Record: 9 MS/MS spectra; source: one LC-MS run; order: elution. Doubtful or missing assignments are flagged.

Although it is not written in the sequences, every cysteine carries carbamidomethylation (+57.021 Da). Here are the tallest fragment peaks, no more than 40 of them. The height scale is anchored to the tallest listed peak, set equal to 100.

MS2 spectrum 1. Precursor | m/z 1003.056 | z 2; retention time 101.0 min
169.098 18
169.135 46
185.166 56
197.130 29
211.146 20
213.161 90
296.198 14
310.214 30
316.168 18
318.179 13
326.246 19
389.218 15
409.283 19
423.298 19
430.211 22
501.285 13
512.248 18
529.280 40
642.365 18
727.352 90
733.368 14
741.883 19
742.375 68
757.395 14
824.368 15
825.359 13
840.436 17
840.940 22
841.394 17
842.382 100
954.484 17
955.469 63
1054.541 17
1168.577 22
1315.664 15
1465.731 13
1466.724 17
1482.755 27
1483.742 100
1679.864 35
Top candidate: VILPVPAFNVIN(deam)GGSHAGNK
Estimated probability: 98%
Assigned peaks:
- internal PA, 169.098
- internal PV-CO, 169.135
- a(2), 185.166
- internal PV, 197.130
- internal LP, 211.146
- b(2), 213.161
- internal LPV, 310.214
- internal PAF, 316.168
- y(3), 318.179
- b(3), 326.246
- y(4), 389.218
- b(4), 423.298
- internal PAFN, 430.211
- internal PAFNV, 529.280
- internal PAFNVI, 642.365
- y(8), 727.352
- y(15)-H2O++, 733.368
- y(15)++, 742.375
- y(9)-H2O, 824.368
- y(9)-NH3, 825.359
- y(17)++, 840.436
- y(17)++ 13C, 840.940
- y(9), 842.382
- y(10), 955.469
- y(11), 1054.541
- y(12), 1168.577
- y(13), 1315.664
- y(15)-H2O, 1465.731
- y(15)-NH3, 1466.724
- y(15), 1483.742
- y(17), 1679.864

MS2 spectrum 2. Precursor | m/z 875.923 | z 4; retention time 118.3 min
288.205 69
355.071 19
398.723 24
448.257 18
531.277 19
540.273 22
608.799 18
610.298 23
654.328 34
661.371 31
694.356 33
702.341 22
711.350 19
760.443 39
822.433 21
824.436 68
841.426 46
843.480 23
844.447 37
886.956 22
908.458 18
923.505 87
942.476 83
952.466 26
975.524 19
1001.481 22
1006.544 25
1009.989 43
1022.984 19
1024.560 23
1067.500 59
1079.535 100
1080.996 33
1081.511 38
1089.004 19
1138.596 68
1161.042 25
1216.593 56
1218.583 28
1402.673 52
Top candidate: no reliable match

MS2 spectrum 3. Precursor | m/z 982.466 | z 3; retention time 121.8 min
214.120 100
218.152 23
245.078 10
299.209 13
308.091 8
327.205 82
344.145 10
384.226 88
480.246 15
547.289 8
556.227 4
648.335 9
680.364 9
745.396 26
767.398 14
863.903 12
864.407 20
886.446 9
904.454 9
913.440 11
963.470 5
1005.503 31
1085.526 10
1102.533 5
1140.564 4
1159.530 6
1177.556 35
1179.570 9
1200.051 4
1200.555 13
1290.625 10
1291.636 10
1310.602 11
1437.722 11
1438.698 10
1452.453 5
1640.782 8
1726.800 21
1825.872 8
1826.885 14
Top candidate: (carb)-GILGYTEDEVVSSDFIGDTHSSIFDAK
Estimated probability: 90%
Assigned peaks:
- b(2), 214.120
- y(2), 218.152
- internal ED, 245.078
- a(3), 299.209
- b(3), 327.205
- internal DEV, 344.145
- b(4), 384.226
- y(4), 480.246
- b(5), 547.289
- b(6), 648.335
- y(6), 680.364
- y(7), 767.398
- y(16)++, 863.903
- y(16)++ 13C, 864.407
- y(8)-H2O, 886.446
- y(8), 904.454
- y(17)++, 913.440
- y(9), 1005.503
- y(10)-H2O, 1102.533
- y(11)-H2O, 1159.530
- y(11), 1177.556
- y(22)++, 1200.051
- y(12), 1290.625
- y(12) 13C, 1291.636
- y(13), 1437.722
- y(16), 1726.800
- b(17), 1825.872
- b(17) 13C, 1826.885

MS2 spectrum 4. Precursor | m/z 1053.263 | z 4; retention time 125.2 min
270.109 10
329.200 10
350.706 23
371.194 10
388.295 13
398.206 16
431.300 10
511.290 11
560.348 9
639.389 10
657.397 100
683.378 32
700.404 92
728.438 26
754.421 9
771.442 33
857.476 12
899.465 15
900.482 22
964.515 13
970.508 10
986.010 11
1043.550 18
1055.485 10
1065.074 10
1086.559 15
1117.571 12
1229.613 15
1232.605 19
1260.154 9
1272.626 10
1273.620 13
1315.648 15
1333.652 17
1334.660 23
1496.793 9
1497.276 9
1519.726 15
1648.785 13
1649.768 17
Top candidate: LSLDLYGHAFDTWEFDESILQELSK(carb)GEGEEAPGDKLK
Estimated probability: 30%
Also possible: LSLDLYGHAFDTWEFDESILQELSKGEGEEAPGDK(carb)LK [5%]
The peaks do not settle the modification site.
Assigned peaks (best match):
- internal PGD, 270.109
- y(6)++, 329.200
- internal LQE, 371.194
- y(3), 388.295
- internal PGDK, 398.206
- internal PGDKL, 511.290
- y(5), 560.348
- y(6)-H2O, 639.389
- y(6), 657.397
- y(7), 728.438
- y(8), 857.476
- b(8), 899.465
- b(9), 970.508
- y(18)++, 986.010
- y(10), 1043.550
- b(10), 1117.571
- y(12), 1229.613
- b(11), 1232.605
- y(23)-H2O++, 1272.626
- b(12)-H2O, 1315.648
- b(12), 1333.652
- b(12) 13C, 1334.660
- b(13), 1519.726
- b(14), 1648.785

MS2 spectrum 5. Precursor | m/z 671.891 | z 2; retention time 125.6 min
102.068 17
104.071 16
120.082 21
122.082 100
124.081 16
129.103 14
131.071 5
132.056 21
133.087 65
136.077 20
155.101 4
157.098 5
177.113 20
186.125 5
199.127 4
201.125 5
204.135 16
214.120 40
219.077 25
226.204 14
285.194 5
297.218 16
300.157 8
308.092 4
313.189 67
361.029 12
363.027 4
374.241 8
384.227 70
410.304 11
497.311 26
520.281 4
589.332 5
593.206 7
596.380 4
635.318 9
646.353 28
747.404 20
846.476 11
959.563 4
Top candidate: (carb)-GLVALVTGGASGLGK
Estimated probability: 90%
Assigned peaks:
- y(1)-H2O, 129.103
- a(2), 186.125
- internal VT, 201.125
- y(2), 204.135
- b(2), 214.120
- a(3), 285.194
- b(3), 313.189
- y(4), 374.241
- b(4), 384.227
- b(5), 497.311
- y(7), 589.332
- b(6), 596.380
- y(8), 646.353
- y(9), 747.404
- y(10), 846.476
- y(11), 959.563

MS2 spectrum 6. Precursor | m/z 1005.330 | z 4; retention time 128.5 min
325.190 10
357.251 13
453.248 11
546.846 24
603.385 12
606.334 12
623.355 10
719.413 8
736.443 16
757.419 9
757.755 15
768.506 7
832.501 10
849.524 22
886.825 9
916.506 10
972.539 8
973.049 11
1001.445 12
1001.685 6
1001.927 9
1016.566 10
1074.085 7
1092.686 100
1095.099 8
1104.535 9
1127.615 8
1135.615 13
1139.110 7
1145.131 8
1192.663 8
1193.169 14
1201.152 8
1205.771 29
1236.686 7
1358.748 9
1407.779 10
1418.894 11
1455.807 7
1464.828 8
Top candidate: (carb)-HLQLAIRNDEELNKLLSGVTIAQGGVLPNIQAVLLPK
Estimated probability: 30%
Assigned peaks:
- internal LPN, 325.190
- y(3), 357.251
- internal PNIQ, 453.248
- y(10)++, 546.846
- y(11)++, 603.385
- b(5), 606.334
- internal PNIQAV, 623.355
- b(6), 719.413
- y(7), 768.506
- b(16)++, 972.539
- b(16)++ 13C, 973.049
- y(10), 1092.686
- b(20)-H2O++, 1135.615
- b(21)-NH3++, 1192.663
- b(21)-NH3++ 13C, 1193.169
- b(21)++, 1201.152
- y(11), 1205.771
- b(22)++, 1236.686
- y(14), 1418.894

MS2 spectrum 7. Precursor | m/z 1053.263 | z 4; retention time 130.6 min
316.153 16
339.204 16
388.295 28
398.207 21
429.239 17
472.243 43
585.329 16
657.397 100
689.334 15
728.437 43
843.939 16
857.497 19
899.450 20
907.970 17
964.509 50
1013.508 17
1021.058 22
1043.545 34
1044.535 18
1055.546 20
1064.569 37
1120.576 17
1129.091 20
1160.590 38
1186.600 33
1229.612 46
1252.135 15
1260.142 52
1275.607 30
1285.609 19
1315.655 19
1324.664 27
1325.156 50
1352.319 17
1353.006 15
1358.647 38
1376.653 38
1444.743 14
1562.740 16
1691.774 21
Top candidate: (carb)-LSLDLYGHAFDTWEFDESILQELSKGEGEEAPGDKLK
Estimated probability: 50%
Assigned peaks:
- internal SLD, 316.153
- b(3)-H2O, 339.204
- y(3), 388.295
- internal PGDK, 398.207
- y(8)++, 429.239
- b(4), 472.243
- b(5), 585.329
- y(6), 657.397
- y(7), 728.437
- y(16)++, 843.939
- y(17)-NH3++, 899.450
- y(17)++, 907.970
- y(18)++, 964.509
- b(9), 1013.508
- y(19)++, 1021.058
- y(10), 1043.545
- y(20)++, 1064.569
- y(21)-NH3++, 1120.576
- y(21)++, 1129.091
- b(10), 1160.590
- y(22)++, 1186.600
- y(12), 1229.612
- y(23)++, 1260.142
- b(11), 1275.607
- y(24)-H2O++, 1315.655
- y(24)++, 1324.664
- y(24)++ 13C, 1325.156
- b(12)-H2O, 1358.647
- b(12), 1376.653
- y(14), 1444.743
- b(13), 1562.740
- b(14), 1691.774

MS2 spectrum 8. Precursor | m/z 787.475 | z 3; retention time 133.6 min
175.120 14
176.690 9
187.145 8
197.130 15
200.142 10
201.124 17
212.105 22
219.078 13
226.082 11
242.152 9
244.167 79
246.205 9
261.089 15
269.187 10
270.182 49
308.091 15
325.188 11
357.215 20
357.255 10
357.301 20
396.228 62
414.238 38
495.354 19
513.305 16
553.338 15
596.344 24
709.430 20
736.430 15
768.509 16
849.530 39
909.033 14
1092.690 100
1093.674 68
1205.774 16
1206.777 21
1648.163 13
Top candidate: (carb)-LLSGVTISQGGVLPNIQAVLLPK
Estimated probability: 40%
Assigned peaks:
- internal LS, 201.124
- internal PN, 212.105
- internal IQ, 242.152
- y(2), 244.167
- b(2), 270.182
- internal LPN, 325.188
- b(3), 357.215
- y(3), 357.255
- b(4)-H2O, 396.228
- b(4), 414.238
- b(5), 513.305
- b(6)-H2O, 596.344
- b(7)-H2O, 709.430
- y(7), 768.509
- y(10), 1092.690
- y(22)-H2O++, 1093.674
- y(11), 1205.774
- y(11) 13C, 1206.777

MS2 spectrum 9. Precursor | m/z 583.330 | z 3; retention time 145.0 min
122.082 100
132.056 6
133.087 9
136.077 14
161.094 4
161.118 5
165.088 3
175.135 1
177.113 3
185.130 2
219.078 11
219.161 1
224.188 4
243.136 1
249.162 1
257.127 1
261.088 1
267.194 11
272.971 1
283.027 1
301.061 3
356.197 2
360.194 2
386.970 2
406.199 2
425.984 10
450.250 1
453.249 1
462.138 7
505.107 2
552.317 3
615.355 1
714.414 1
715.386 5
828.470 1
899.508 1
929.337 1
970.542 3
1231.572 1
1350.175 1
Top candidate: VGAGAPVYLAAVLEYLAA
Estimated probability: 90%
Assigned peaks:
- imm(Y), 136.077
- y(2), 161.094
- b(5), 356.197
- b(6), 453.249
- b(7), 552.317
- b(8), 715.386
- b(9), 828.470
- b(10), 899.508
- b(11), 970.542

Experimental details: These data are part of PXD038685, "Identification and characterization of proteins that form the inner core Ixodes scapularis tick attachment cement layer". The study's record names Ixodes scapularis and Oryctolagus cuniculus. The study identifies proteins forming the inner core layer of Ixodes scapularis attachment cement, aiming to find targets whose disruption would prevent tick feeding. Cement was isolated by laser-capture microdissection from cryosections of rabbit skin biopsies at sites where adult female ticks had been attached for 6 h or 24 h, and proteins were identified by LC-MS/MS, with unfed tick mouthparts used for comparison. Sample conditions: extract: urea protein extract, trypsin digest. Proteins were subjected to digestion with trypsin. The spectra were recorded on Q Exactive HF.